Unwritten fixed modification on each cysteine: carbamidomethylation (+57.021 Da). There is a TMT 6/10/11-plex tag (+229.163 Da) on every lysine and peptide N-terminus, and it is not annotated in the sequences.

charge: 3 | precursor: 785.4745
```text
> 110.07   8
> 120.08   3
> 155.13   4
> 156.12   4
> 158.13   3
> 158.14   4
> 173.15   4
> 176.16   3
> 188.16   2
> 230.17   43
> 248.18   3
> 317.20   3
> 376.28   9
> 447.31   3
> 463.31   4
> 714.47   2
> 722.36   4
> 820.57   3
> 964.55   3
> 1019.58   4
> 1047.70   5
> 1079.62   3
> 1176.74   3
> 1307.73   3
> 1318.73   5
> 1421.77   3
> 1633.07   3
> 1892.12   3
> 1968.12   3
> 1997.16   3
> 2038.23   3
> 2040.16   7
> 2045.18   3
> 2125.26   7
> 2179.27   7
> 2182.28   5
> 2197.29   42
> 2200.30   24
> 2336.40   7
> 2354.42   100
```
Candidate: SFEEKVENLKSK (0.90)
PTMs: only the fixed ones; Elemental formula: C95[13C]16H184N20[15N]4O30; Precursor mass error: -0.5 ppm; Species: Homo sapiens; Order taken from the database: F2-E4
What each peak is: 376.28 = y1 | 463.31 = y2 | 820.57 = y3 | 1047.70 = y5 | 1176.74 = y6 | 1633.07 = y8 | 2038.23 = y11 | 317.20 = b1 | 722.36 = b4 | 1079.62 = b5 | 1307.73 = b7 | 1421.77 = b8 | 1892.12 = b10 | 2354.42 = p | 120.08 = imm(F) | 230.17 = intact tag

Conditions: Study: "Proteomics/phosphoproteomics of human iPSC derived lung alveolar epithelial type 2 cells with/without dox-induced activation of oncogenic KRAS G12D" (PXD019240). Source species: Homo sapiens. Sample details: strain: iPSC line with NKX2-1 GFP and SFTPC tdTomato reporters; material: iPSC-derived alveolar epithelial type 2 cells; genotype: doxycycline-inducible KRAS G12D in AAVS1; extract: whole proteome; tmt mix: doxycycline vs vehicle. Proteins were cut into peptides with trypsin. Instrument of acquisition: Q Exactive HF-X. The peak lists were processed by MaxQuant, which moves fragments of known charge to their 1+ m/z.